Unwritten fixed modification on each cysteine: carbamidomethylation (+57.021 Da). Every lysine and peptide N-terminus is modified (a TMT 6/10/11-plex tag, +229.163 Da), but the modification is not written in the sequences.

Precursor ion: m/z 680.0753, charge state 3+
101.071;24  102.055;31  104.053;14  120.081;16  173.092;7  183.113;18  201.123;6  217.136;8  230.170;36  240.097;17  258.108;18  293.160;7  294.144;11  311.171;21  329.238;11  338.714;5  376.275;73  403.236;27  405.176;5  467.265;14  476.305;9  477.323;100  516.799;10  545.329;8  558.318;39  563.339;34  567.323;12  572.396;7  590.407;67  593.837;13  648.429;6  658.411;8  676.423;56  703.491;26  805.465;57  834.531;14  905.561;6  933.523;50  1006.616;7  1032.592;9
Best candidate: VFSIEQVTAMLLTK [0.99]
Modifications: only the fixed ones; Elemental formula: C88[13C]8H162N18[15N]2O25S; Calculated monoisotopic mass: 2037.1950 Da; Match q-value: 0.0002; Source protein: Heat shock protein 4b (HSPA4, A0A669EYP9); Residues: 150-163; Taxon: Oreochromis niloticus; Precursor neutral mass: 2037.204 Da; Order taken from the database: none
Peak identities: y1 (376.275), y2 (477.323), y3 (590.407), y4 (703.491), y5 (834.531), y6 (905.561), y7 (1006.616), b1 (329.238), b2 (476.305), b3 (563.339), b4 (676.423), b5 (805.465), b6 (933.523), b7 (1032.592), y3-18 (572.396), b3-18 (545.329), b4-18 (658.411), a4 (648.429), internal-TA (173.092), internal-SI-18 (183.113), internal-SI (201.123), internal-EQ-18 (240.097), internal-EQ (258.108), imm. Q (101.071), imm. E (102.055), imm. M (104.053), imm. F (120.081), cleaved tag (230.170)

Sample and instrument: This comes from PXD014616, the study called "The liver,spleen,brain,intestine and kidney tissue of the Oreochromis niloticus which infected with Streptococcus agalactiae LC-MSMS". The origin of the sample is Oreochromis niloticus niloticus. Conditions of this sample: fraction: 10. Proteolysis was carried out with trypsin. Spectra were recorded on Q Exactive using HCD fragmentation.